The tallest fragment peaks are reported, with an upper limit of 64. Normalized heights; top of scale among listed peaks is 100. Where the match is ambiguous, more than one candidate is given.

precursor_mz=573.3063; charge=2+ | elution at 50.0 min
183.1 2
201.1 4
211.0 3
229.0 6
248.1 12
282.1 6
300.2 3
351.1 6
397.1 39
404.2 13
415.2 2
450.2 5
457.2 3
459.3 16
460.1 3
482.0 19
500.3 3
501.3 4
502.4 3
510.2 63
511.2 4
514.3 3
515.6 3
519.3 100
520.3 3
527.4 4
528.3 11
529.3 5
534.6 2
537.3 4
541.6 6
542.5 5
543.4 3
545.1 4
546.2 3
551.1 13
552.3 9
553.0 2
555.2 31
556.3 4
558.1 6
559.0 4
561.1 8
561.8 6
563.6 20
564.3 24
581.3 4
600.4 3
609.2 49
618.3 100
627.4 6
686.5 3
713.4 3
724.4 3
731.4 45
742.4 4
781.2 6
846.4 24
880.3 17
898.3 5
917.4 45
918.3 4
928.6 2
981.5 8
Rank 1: EVADLVDGVTK
P(correct): 99%
Modifications: none
Formula: C49H84N12O19
Precursor error: +0.4 ppm
Bond coverage: 7 of 10
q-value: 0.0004
Protein: GTP diphosphokinase (relA, Q183H8)
Location: 94-104
Measured neutral mass: 1144.598 Da
Residues whose order the peaks leave open: E1-V2, G8-V9, T10-K11
Matched peaks: 201.1 a2+ | 211.0 b2-H2O+ | 229.0 b2+ | 248.1 y2+ | 282.1 b3-H2O+ | 300.2 b3+ | 397.1 b4-H2O+ | 404.2 y4+ | 415.2 b4+ | 459.3 y9++ | 501.3 y5-H2O+ | 510.2 b5-H2O+ | 511.2 b5-H2O+ M+1 | 519.3 y5+ | 520.3 y5+ M+1 | 528.3 b5+ | 529.3 b5+ M+1 | 564.3 precursor-H2O++ | 600.4 y6-H2O+ | 609.2 b6-H2O+ | 618.3 y6+ | 627.4 b6+ | 713.4 y7-H2O+ | 724.4 b7-H2O+ | 731.4 y7+ | 742.4 b7+ | 846.4 y8+ | 880.3 b9-H2O+ | 917.4 y9+ | 918.3 y9+ M+1 | 981.5 b10-H2O+

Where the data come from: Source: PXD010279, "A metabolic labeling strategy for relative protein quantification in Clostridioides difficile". Sampled organism(s): Clostridioides difficile 630. Sample conditions: strain: 630Δerm; material: cells; extract: cytosolic protein fraction; medium: brain heart infusion (BHI) complex medium; time: early stationary phase; internal standard: 15N-labelled cells grown on 15N-CDCM. The enzyme used for digestion was trypsin. Spectra were acquired by CID fragmentation; the instrument was LTQ Orbitrap Velos. MS2 resolution: low (0.5 m/z tolerance).